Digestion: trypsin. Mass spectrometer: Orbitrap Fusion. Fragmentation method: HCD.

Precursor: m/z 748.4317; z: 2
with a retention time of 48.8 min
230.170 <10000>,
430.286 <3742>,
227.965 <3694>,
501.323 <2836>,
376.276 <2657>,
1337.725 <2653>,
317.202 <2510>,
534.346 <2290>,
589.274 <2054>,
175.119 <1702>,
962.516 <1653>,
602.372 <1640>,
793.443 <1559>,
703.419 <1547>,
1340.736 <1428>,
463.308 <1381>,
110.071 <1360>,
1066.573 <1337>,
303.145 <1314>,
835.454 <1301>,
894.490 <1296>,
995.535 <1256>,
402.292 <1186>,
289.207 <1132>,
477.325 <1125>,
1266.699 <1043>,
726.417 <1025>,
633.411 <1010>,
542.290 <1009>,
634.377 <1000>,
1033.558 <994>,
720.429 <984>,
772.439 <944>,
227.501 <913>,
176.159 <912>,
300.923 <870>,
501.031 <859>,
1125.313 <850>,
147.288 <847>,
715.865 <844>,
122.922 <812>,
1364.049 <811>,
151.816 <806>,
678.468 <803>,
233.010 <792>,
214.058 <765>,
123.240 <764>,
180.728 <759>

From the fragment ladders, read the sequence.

The precursor appears at m/z 748.4317 with charge 2+; its neutral mass is 1494.849 Da.

The y ions, taken from the C-terminus, build up from water plus a proton (19.018):
y1 376.276: +357.258 = K(+229.16)
y2 463.308: +87.032 = S
y3 534.346: +71.038 = A
y4 633.411: +99.065 = V
y5 793.443: +160.032 = C(+57.02)
y6 894.490: +101.047 = T
y7 995.535: +101.045 = T
y8 1066.573: +71.038 = A
Last y ion to whole peptide (MH+): 429.28 = possibly L/I + S, or T + V, after taking off the terminal +229.16

In the b series, reading runs from the N-terminus and begins at a proton (1.007):
b1 317.202: +316.195 = S with the terminal +229.16
b2 430.286: +113.084 = L/I
b3 501.323: +71.037 = A
b4 602.372: +101.049 = T
b5 703.419: +101.047 = T
b7 962.516: +259.097 = possibly C(+57.02) + V, or M + Q
b8 1033.558: +71.042 = A
End of the b ladder to MH+ - H2O: 444.29 = possibly K(+229.16) + S

The match is [TMT6plex]-SLATTC[Carbamidomethyl]VASK[TMT6plex] (calculated mass 1494.848 Da). The steps do not tell L from I, so the letters chosen there are not shown by the ladders.

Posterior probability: 99%
Annotated peaks: 230.170 is cleaved tag | 430.286 is b2 | 501.323 is b3 | 376.276 is y1 | 317.202 is b1 | 534.346 is y3 | 962.516 is b7 | 602.372 is b4 | 793.443 is y5 | 703.419 is b5 | 463.308 is y2 | 1066.573 is y8 | 894.490 is y6 | 995.535 is y7 | 402.292 is a2 | 289.207 is a1 | 633.411 is y4 | 1033.558 is b8